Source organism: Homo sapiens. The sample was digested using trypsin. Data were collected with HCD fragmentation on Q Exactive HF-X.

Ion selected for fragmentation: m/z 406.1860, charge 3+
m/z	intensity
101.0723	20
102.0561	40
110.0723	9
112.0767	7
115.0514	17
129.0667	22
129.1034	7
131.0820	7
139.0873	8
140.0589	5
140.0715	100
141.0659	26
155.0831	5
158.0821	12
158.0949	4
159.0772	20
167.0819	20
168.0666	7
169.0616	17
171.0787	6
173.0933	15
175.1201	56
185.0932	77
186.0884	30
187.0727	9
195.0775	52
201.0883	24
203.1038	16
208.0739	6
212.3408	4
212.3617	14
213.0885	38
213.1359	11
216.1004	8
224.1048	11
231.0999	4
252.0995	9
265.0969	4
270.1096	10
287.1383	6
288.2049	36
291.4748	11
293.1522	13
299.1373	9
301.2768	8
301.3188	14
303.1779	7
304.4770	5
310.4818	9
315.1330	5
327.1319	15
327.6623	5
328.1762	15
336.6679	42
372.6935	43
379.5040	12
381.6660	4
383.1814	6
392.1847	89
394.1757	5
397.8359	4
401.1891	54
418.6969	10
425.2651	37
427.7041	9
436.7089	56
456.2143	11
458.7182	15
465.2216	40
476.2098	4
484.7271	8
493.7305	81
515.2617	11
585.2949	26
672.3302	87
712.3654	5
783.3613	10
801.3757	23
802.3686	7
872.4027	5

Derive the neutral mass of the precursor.
1215.536 Da, calculated as (m/z − 1.00728) × 3.

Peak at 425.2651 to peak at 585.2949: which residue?
Peak-to-peak difference 160.0298; matches cysteine (C) with carbamidomethylation, residue mass 160.0306.

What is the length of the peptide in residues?
11 residues.

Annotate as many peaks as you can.
- y1+ +R, 175.1201
- y2+ +I, 288.2049
- y3+ +H, 425.2651
- y3++, 213.1359
- y4+ +C(cam), 585.2949
- y4++, 293.1522
- y5+ +S, 672.3302
- y5++, 336.6679
- y6+ +E, 801.3757
- y6++, 401.1891
- y7+ +A, 872.4027
- y7++, 436.7089
- y8++ +G, 465.2216
- y8+++, 310.4818
- y9++ +G, 493.7305
- b2+ +ET, 231.0999
- y1-NH3+, 158.0949
- y5-H2O++, 327.6623
- y6-H2O+, 783.3613
- y6-H2O++, 392.1847
- y7-H2O++, 427.7041
- y8-H2O++, 456.2143
- y9-H2O++, 484.7271
- b2-H2O+, 213.0885
- b3-H2O+, 270.1096
- b4-H2O+, 327.1319
- a1+, 102.0561
- a2+, 203.1038
- int. GA-CO, 101.0723
- int. GG, 115.0514
- int. GA, 129.0667
- int. TG-CO, 131.0820
- int. TG-H2O, 141.0659
- int. TG, 159.0772
- int. AE-CO, 173.0933
- int. GGA, 186.0884
- int. AE, 201.0883
- int. TGG, 216.1004
- int. TGGA, 287.1383
- int. GGAE, 315.1330
- imm(H), 110.0723

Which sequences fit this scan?
ETGGAESC(cam)HIR, firm